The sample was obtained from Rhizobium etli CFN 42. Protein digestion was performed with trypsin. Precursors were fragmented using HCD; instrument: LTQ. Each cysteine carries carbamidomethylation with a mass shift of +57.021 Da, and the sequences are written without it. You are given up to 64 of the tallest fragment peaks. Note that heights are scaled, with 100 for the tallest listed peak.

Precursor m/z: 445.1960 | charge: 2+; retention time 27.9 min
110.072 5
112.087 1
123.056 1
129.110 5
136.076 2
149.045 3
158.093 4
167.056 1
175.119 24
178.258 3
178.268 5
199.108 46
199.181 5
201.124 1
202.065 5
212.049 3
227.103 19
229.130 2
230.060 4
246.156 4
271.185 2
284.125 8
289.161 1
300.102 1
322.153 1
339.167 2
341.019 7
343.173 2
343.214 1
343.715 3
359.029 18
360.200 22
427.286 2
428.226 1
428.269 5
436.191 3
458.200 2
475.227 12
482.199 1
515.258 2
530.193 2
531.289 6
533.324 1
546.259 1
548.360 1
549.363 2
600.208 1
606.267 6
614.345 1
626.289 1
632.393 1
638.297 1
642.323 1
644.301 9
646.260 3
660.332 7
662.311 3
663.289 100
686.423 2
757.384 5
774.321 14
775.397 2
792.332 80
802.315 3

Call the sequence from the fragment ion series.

The precursor ion at m/z 445.1960 carries charge 2+, so its neutral mass is 888.377 Da.

y series | from C-terminus | start H2O + H+ (19.018):
y1 175.119: +156.101 = R
y2 246.156: +71.037 = A
y3 360.200: +114.044 = N
y4 475.227: +115.027 = D
y5 606.267: +131.040 = M
y6 663.289: +57.022 = G
y7 792.332: +129.043 = E
From the last y ion up to MH+: 97.05 = P

We read the b series from the N-terminus, starting from a proton (1.007):
b2 227.103: +226.096 = a gap, perhaps E + P
b3 284.125: +57.022 = G
b5 530.193: +246.068 = a gap, perhaps D + M
The gap from the last b ion to the whole peptide (MH+, less water) is 341.18, which corresponds to an unresolved gap

Matched to PEGMDNAR, 888.376 Da calc.

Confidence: 99%
Explained peaks: 112.09 [immonium R-NH3], 158.09 [y1-NH3], 175.12 [y1], 199.11 [a2], 227.10 [b2], 229.13 [y2-NH3], 246.16 [y2], 284.13 [b3], 343.17 [y3-NH3], 360.20 [y3], 436.19 [parent-H2O^2], 458.20 [y4-NH3], 475.23 [y4], 530.19 [b5], 606.27 [y5], 646.26 [y6-NH3], 663.29 [y6], 774.32 [y7-H2O], 792.33 [y7]